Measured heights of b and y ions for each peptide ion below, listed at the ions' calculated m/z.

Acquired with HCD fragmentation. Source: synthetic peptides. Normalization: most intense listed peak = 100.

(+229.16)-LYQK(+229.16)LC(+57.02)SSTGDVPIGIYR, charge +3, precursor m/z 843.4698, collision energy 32
'175.119': 18 "y1"
'338.182': 4 "y2"
'343.254': 19 "b1"
'496.321': 16 "b4^2"
'506.318': 9 "b2"
'508.288': 6 "y4"
'552.863': 16 "b5^2"
'621.372': 1 "y5"
'632.878': 19 "b6^2"
'634.376': 6 "b3"
'676.394': 12 "b7^2"
'718.425': 26 "y6"
'719.910': 10 "b8^2"
'770.434': 9 "b9^2"
'798.945': 4 "b10^2"
'817.493': 62 "y7"
'856.458': 100 "b11^2"
'905.992': 37 "b12^2"
'932.520': 4 "y8"
'948.017': 6 "y15^2"
'954.519': 4 "b13^2"
'989.541': 10 "y9"
'1011.061': 6 "b14^2"
'1012.046': 10 "y16^2"
'1039.571': 10 "b15^2"
'1090.589': 7 "y10"
'1093.578': 22 "y17^2"
'1096.114': 6 "b16^2"
'1177.621': 15 "y11"
'1264.653': 10 "y12"
'1424.684': 12 "y13"
'1537.768': 6 "y14"
'1711.909': 1 "b11"
'1810.977': 1 "b12"

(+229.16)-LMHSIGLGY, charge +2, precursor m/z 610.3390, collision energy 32
'182.081': 5 "y1"
'239.103': 12 "y2"
'343.254': 3 "b1"
'349.696': 48 "b4^2"
'352.187': 2 "y3"
'406.239': 7 "b5^2"
'409.208': 2 "y4"
'434.749': 100 "b6^2"
'474.295': 10 "b2"
'491.291': 8 "b7^2"
'519.802': 15 "b8^2"
'522.292': 2 "y5"
'611.354': 18 "b3"
'698.386': 24 "b4"
'811.470': 8 "b5"
'868.491': 15 "b6"
'981.575': 3 "b7"
'1038.597': 1 "b8"

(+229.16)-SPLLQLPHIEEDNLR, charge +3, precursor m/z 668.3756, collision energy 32
'175.119': 13 "y1"
'288.203': 2 "y2"
'317.202': 16 "b1"
'402.246': 27 "y3"
'414.255': 1 "b2"
'513.254': 39 "y8^2"
'517.273': 8 "y4"
'527.339': 58 "b3"
'558.342': 33 "b8^2"
'561.781': 100 "y9^2"
'614.884': 7 "b9^2"
'618.323': 8 "y10^2"
'640.423': 53 "b4"
'646.315': 13 "y5"
'679.406': 6 "b10^2"
'682.352': 1 "y11^2"
'738.894': 1 "y12^2"
'743.927': 3 "b11^2"
'768.482': 88 "b5"
'775.358': 41 "y6"
'801.440': 9 "b12^2"
'843.962': 4 "y14^2"
'858.462': 6 "b13^2"
'881.566': 48 "b6"
'888.442': 42 "y7"
'915.004': 2 "b14^2"
'1025.501': 19 "y8"
'1122.554': 58 "y9"
'1235.638': 4 "y10"
'1363.696': 1 "y11"

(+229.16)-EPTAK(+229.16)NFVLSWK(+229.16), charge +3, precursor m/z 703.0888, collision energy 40
'359.213': 100 "b1"
'376.276': 83 "y1"
'431.273': 3 "y5^2"
'456.266': 5 "b2"
'493.308': 7 "b5^2"
'550.329': 31 "b6^2"
'557.313': 11 "b3"
'562.355': 74 "y2"
'623.863': 35 "b7^2"
'628.350': 10 "b4"
'649.387': 60 "y3"
'673.398': 27 "b8^2"
'729.940': 14 "b9^2"
'740.458': 7 "y8^2"
'762.471': 51 "y4"
'773.456': 8 "b10^2"
'775.977': 6 "y9^2"
'826.500': 4 "y10^2"
'861.540': 25 "y5"
'875.027': 34 "y11^2"
'985.608': 2 "b5"
'1008.608': 11 "y6"
'1099.651': 6 "b6"
'1122.651': 12 "y7"
'1246.720': 4 "b7"
'1345.788': 5 "b8"
'1458.872': 2 "b9"

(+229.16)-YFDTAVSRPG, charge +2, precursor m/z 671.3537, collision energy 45
'173.092': 100 "y2"
'329.193': 6 "y3"
'393.234': 35 "b1"
'416.225': 10 "y4"
'515.294': 18 "y5"
'540.302': 12 "b2"
'586.331': 9 "y6"
'655.329': 60 "b3"
'687.378': 46 "y7"
'756.377': 37 "b4"
'802.405': 6 "y8"
'827.414': 34 "b5"
'926.482': 5 "b6"
'949.474': 6 "y9"
'1013.514': 5 "b7"

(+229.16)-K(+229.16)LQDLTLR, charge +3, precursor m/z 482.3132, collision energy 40
'175.119': 61 "y1"
'288.203': 6 "y2"
'294.218': 16 "b1^2"
'350.760': 9 "b2^2"
'389.251': 5 "y3"
'414.789': 11 "b3^2"
'472.302': 100 "b4^2"
'502.335': 36 "y4"
'528.845': 16 "b5^2"
'579.368': 11 "b6^2"
'587.428': 2 "b1"
'617.362': 6 "y5"
'635.910': 5 "b7^2"
'745.420': 4 "y6"
'858.504': 7 "y7"
'943.598': 2 "b4"

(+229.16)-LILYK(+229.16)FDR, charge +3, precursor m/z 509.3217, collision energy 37
'175.119': 100 "y1"
'290.146': 3 "y2"
'343.254': 30 "b1"
'397.740': 2 "y4^2"
'437.214': 5 "y3"
'456.338': 33 "b2"
'479.271': 5 "y5^2"
'535.813': 13 "y6^2"
'545.375': 43 "b5^2"
'569.422': 26 "b3"
'592.355': 27 "y7^2"
'618.910': 8 "b6^2"
'676.423': 82 "b7^2"
'732.486': 8 "b4"
'794.472': 3 "y4"
'957.536': 5 "y5"
'1070.620': 7 "y6"
'1183.704': 4 "y7"

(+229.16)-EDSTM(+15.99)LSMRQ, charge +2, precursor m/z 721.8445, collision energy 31
'147.076': 10 "y1"
'359.213': 30 "b1"
'474.240': 100 "b2"
'634.334': 10 "y5"
'648.810': 50 "b9^2"
'662.319': 20 "b4"
'969.449': 20 "y8"